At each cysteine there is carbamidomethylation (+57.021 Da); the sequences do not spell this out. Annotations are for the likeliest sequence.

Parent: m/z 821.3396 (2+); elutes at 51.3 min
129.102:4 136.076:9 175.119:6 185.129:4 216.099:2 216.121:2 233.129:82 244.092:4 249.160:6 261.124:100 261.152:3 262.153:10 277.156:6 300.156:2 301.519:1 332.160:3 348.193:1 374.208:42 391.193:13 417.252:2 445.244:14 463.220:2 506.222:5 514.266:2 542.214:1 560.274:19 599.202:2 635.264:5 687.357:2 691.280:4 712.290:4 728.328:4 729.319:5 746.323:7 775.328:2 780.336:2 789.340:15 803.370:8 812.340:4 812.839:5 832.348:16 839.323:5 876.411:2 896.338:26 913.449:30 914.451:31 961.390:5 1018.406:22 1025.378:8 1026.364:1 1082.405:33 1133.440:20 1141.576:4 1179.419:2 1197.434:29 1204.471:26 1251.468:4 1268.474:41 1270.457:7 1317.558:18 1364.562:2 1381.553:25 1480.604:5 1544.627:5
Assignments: 175.12 [y1 +R]; 262.15 [y2 +S]; 391.19 [y3 +E]; 506.22 [y4 +D]; 635.26 [y5 +E]; 839.32 [y7 +GM[Oxidation]]; 896.34 [y8 +G]; 1025.38 [y9 +E]; 1082.41 [y10 +G]; 1197.43 [y11 +D]; 1268.47 [y12 +A]; 1381.55 [y13 +L]; 691.28 [y13^2]; 1544.63 [y14 +Y]; 261.12 [b2 +PY]; 374.21 [b3 +L]; 445.24 [b4 +A]; 560.27 [b5 +D]; 803.37 [b8 +GEG]; 1251.47 [b12]; 775.33 [y7-64]; 832.35 [y8-64]; 961.39 [y9-64]; 1018.41 [y10-64]; 1133.44 [y11-64]; 1179.42 [y11-18]; 1204.47 [y12-64]; 1317.56 [y13-64]; 728.33 [b7-18]; 233.13 [a2]; 417.25 [a4]; 789.34 [precursor-64^2]; 812.34 [precursor-18^2]; 185.13 [internal LA]; 244.09 [internal ADG]; 249.16 [internal YL-28]; 277.16 [internal YL]; 300.16 [internal LAD]; 348.19 [internal YLA]; 463.22 [internal YLAD]; 136.08 [immonium Y]; 812.84 [precursor-18^2+i]
Peptide call: PYLADGEGGM[Oxidation]EDESR
Confidence: high, 99%
PTMs: oxidation on M10; Mass error: +1.3 ppm; Intensity explained: 85%; Protein match: Nucleoporin 205 (NUP205, E1BV83); Position in protein: 1151-1165; Species: Gallus gallus; Residues whose order the peaks leave open: G9-M10

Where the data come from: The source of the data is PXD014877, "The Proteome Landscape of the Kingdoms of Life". Proteolysis: trypsin. Instrument: Q Exactive; fragmentation: HCD.